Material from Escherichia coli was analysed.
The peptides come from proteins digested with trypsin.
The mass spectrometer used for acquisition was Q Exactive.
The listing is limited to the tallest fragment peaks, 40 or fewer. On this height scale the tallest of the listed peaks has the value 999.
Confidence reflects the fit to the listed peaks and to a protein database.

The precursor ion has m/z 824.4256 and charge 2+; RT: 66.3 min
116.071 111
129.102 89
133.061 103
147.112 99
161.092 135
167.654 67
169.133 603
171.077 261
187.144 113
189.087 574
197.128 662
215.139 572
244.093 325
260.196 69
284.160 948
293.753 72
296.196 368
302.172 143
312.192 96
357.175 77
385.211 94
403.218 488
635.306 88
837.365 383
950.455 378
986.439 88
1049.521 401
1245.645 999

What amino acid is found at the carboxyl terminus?
That is lysine (K).

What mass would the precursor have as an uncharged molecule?
In daltons, 1646.837, from (m/z − 1.00728) × 2.

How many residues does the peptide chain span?
The peptide has 15 residues.

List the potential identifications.
STLTPVVISN[Deamidated]MDEIK
Match confidence: 95%
Also possible: none found

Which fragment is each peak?
129.102 y1-H2O, 147.112 y1, 161.092 a2, 169.133 internal-PV-CO, 171.077 b2-H2O, 187.144 internal-TL-CO, 189.087 b2, 197.128 internal-PV, 215.139 internal-TL, 260.196 y2, 284.160 b3-H2O, 296.196 internal-PVV, 302.172 b3, 312.192 internal-LTP, 385.211 b4-H2O, 403.218 b4, 635.306 y5, 837.365 y7, 950.455 y8, 1049.521 y9, 1245.645 y11

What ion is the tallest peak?
That peak, m/z 1245.645, is y11: the last 11 residues (PVVISNMDEIK), charge 1+.

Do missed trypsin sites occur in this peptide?
It has none.